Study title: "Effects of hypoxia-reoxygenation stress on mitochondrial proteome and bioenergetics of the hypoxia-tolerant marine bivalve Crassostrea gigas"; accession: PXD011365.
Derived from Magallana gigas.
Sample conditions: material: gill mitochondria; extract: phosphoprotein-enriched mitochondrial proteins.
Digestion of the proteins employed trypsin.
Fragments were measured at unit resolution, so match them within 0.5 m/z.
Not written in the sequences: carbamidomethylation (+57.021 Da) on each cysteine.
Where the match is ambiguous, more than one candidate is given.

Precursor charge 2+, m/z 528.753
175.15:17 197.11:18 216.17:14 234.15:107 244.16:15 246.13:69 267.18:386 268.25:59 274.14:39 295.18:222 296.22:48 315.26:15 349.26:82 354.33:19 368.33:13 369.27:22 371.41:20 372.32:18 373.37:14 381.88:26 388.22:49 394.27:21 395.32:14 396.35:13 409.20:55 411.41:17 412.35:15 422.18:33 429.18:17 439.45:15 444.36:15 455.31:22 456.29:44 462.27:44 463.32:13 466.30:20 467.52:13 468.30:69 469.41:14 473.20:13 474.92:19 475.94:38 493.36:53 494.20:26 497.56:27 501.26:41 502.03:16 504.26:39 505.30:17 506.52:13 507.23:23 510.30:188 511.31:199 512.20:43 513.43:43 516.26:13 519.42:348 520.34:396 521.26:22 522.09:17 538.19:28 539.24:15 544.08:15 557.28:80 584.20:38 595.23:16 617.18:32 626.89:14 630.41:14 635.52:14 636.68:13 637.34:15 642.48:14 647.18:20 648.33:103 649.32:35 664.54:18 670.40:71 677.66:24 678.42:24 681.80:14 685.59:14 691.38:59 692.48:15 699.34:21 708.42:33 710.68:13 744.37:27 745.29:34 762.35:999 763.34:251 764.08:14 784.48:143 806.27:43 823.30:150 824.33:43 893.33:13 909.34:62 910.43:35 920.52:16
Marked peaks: y2 +SK (234.15), y3 +D (349.26), y4 +L (462.27), y5 +G (519.42), y6 +E (648.33), y7 +N (762.35), y8 +F (909.34), b2 +FF (295.18), b3 +N (409.20), b4 +E (538.19), b6 +GL (708.42), b7 +D (823.30), b8 +S (910.43), y5-H2O (501.26), y7-H2O (744.37), b6-NH3 (691.38), b7-NH3 (806.27), a2 (267.18), a4 (510.30), y4 M+1 (463.32), y6 M+1 (649.32), b6-NH3 M+1 (692.48), y7 M+1 (763.34), b7 M+1 (824.33)
Rank 1: FFNEGLDSK
Reliability: 99%
Other contenders: none found
Modified residues: none | Calculated mass: 1055.4924 Da | Intensity explained: 57% | Backbone bonds with an ion: 8 of 8 | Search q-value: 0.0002 | Stretches of unproven order: none